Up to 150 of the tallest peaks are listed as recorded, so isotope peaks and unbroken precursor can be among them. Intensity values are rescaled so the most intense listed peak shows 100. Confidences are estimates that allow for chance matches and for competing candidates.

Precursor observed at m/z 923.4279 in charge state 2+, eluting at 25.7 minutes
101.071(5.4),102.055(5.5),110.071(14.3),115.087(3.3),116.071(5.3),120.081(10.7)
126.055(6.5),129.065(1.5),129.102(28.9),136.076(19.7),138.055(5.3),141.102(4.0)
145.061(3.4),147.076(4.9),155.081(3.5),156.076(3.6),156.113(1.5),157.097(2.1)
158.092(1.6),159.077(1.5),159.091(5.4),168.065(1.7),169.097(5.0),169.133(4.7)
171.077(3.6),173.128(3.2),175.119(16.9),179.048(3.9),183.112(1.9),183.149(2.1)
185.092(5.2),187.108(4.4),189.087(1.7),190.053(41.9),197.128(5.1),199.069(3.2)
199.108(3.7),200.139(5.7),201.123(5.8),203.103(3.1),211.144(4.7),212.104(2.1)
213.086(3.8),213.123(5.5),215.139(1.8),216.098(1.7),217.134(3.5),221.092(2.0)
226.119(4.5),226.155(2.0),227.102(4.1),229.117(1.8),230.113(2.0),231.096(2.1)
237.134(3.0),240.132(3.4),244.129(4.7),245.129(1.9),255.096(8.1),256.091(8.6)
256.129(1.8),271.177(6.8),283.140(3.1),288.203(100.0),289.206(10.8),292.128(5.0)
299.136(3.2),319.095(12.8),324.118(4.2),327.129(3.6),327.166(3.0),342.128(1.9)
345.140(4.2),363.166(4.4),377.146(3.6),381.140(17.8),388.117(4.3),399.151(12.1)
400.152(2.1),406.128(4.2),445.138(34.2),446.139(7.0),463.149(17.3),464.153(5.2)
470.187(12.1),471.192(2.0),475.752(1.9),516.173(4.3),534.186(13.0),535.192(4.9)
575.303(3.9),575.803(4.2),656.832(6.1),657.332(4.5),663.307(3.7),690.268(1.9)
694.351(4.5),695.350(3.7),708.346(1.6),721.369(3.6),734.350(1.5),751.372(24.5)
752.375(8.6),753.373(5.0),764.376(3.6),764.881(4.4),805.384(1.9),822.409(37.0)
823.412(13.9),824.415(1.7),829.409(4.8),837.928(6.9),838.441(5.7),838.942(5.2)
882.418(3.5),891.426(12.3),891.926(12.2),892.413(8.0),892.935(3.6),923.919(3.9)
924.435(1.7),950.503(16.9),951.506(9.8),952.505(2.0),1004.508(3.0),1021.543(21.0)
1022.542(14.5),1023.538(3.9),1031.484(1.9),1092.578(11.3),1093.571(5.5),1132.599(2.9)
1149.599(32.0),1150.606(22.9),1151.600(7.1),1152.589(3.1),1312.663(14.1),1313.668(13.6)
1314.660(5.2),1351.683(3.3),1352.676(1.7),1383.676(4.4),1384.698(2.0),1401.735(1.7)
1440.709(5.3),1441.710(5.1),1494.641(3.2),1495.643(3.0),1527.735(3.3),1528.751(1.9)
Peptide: (ac)-M(ox)ESGAYGAAKAGGSFDLR
Confidence in the match: near certain, 99%
Alternatives: none in contention
Calculated monoisotopic mass: 1844.8363 Da
Precursor error: +2.7 ppm
Backbone bonds with an ion: 14 of 17
Protein match: Synaptogyrin-2 (SYNGR2, O43760)
Protein positions: 1-18
Neutral mass: 1844.841 Da
Order not fixed by the main ion series: G13-D16
Assigned peaks: y_2 at 288.20, b_1 at 190.05, y_8 at 822.41, b_4-H2O at 445.14, y_12 at 1149.60, y_7 at 751.37, y_12+i at 1150.61, y_10 at 1021.54, immonium Y at 136.08, b_4 at 463.15, y_1 at 175.12, y_9 at 950.50, y_10+i at 1022.54, y_13 at 1312.66, y_8+i at 823.41, y_13+i at 1313.67, b_5 at 534.19, b_2 at 319.10, precursor-CH4SO^2 at 891.43, precursor-CH4SO^2+i at 891.93, b_4-CH4SO at 399.15, b_5-CH4SO at 470.19, y_11 at 1092.58, y_2+i at 289.21, immonium F at 120.08, y_9+i at 951.51, y_7+i at 752.38, b_2-CH4SO at 255.10, y_12+2i at 1151.60, b_4-H2O+i at 446.14, y_2-NH3 at 271.18, y_13^2 at 656.83, int. DL-CO at 201.12, int. AK at 200.14, immonium E at 102.06, int. GA-CO at 101.07, y_15 at 1440.71, b_4+i at 464.15, y_15+i at 1441.71, y_7+2i at 753.37, int. GAY at 292.13, b_5+i at 535.19, y_6 at 694.35, y_13^2+i at 657.33, int. AYGA at 363.17, y_16^2+i at 764.88, b_5-H2O at 516.17, b_3-H2O at 388.12, int. ESGA at 345.14, b_3 at 406.13, y_12^2+i at 575.80, y_10+2i at 1023.54, y_12^2 at 575.30, y_6+i at 695.35, y_16^2 at 764.38, int. SG at 145.06, b_16-CH4SO at 1494.64, b_16-CH4SO+i at 1495.64, y_10-NH3 at 1004.51, b_4-CH4SO+i at 400.15, int. YG at 221.09, y_9+2i at 952.51, b_5-CH4SO+i at 471.19, y_8-NH3 at 805.38, b_7-CH4SO at 690.27, b_11-CH4SO at 1031.48, y_9^2 at 475.75, b_3-CH4SO at 342.13, int. DL at 229.12, int. SGA at 216.10, y_8+2i at 824.42, y_1-NH3 at 158.09, y_7-NH3 at 734.35, int. GA at 129.07

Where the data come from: organism=Homo sapiens. Sample details: strain: EBV-transformed B-lymphoblastoid cell line; material: cells; medium: RPMI with 10% fetal calf serum; extract: HLA-DQ bound peptides, anti-DQ affinity purification and acid elution; method: nano-LC C18, Q Exactive data-dependent acquisition, positive mode. Fragmentation method: HCD.